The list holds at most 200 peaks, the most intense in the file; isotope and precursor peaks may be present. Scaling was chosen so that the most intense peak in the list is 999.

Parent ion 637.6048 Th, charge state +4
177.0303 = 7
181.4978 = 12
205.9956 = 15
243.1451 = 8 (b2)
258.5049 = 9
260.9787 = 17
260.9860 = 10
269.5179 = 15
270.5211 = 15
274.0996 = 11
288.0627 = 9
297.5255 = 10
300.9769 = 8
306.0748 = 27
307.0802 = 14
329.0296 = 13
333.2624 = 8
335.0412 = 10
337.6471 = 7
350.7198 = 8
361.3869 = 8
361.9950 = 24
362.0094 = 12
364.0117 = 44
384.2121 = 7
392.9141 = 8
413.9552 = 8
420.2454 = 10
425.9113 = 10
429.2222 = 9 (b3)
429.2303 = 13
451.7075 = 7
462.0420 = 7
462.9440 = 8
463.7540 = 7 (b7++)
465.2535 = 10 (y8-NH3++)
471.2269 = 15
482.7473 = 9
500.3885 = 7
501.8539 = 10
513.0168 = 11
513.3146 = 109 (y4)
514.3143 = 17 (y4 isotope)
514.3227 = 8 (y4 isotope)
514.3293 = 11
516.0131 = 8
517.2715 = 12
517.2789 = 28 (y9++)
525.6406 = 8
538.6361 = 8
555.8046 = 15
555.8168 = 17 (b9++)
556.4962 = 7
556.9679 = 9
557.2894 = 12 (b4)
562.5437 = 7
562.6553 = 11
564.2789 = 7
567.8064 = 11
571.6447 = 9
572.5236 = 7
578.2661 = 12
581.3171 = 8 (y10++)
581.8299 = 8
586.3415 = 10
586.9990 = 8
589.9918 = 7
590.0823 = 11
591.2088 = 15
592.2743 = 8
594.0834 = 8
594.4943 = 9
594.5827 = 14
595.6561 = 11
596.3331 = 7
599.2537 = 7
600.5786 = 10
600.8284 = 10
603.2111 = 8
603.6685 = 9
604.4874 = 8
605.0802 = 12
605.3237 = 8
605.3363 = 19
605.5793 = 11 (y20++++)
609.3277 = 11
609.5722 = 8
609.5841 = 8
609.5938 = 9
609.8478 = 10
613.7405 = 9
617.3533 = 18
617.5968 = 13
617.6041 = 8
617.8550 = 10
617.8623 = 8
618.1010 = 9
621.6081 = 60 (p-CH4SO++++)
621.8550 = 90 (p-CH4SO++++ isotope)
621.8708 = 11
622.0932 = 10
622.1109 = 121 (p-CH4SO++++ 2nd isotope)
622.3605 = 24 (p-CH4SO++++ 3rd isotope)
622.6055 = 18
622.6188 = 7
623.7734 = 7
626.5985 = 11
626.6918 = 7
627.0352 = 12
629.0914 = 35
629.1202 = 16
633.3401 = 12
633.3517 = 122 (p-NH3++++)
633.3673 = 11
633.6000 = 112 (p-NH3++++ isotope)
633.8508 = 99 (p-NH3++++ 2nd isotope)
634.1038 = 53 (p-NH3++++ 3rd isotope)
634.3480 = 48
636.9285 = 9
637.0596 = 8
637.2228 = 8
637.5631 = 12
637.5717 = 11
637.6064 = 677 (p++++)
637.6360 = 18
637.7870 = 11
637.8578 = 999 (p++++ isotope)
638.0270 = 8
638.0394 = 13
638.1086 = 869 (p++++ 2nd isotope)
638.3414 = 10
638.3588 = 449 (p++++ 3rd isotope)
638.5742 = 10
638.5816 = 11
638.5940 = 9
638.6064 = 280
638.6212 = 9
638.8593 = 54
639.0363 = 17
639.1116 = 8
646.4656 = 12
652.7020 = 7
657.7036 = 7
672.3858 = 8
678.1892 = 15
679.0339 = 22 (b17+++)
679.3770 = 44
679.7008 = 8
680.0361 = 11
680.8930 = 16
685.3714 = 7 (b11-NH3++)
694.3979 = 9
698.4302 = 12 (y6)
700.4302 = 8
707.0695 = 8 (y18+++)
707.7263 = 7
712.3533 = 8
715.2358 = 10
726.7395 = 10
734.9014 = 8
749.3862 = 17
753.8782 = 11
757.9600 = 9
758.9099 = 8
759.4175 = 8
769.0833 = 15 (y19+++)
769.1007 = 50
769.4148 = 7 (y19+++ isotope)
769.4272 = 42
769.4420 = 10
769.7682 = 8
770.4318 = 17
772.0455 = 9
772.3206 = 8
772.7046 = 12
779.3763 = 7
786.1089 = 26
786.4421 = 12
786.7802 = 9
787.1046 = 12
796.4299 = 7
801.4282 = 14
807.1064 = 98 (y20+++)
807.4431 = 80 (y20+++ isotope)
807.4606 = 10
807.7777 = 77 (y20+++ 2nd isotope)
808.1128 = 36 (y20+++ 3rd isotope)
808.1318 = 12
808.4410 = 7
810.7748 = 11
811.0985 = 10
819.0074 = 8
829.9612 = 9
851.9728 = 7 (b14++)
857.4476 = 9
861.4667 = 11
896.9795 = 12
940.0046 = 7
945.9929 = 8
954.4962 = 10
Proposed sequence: KNWQNVRALYIKSTM(ox)GKPQRL
Reliability: high
Formula: C113H187N35O30S
Calculated monoisotopic mass: 2546.3904 Da
Error: -0.1 ppm
Bond coverage: 11 of 20
Protein: Large ribosomal subunit protein uL1 (Rpl10a, P53026)
Location: 196-216
Observed mass: 2546.390 Da
Stretches of unproven order: N5-R7, A8-L9, Y10-I11, S13-T14, G16-K17, P18-L21

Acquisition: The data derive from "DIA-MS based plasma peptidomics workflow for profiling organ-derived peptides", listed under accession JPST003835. The sample was taken from Mus musculus. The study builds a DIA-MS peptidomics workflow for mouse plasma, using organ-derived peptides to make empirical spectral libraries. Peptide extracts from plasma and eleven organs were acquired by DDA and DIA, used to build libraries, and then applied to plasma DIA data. No enzymatic digestion preceded the measurement of these peptides. Recorded on timsTOF HT.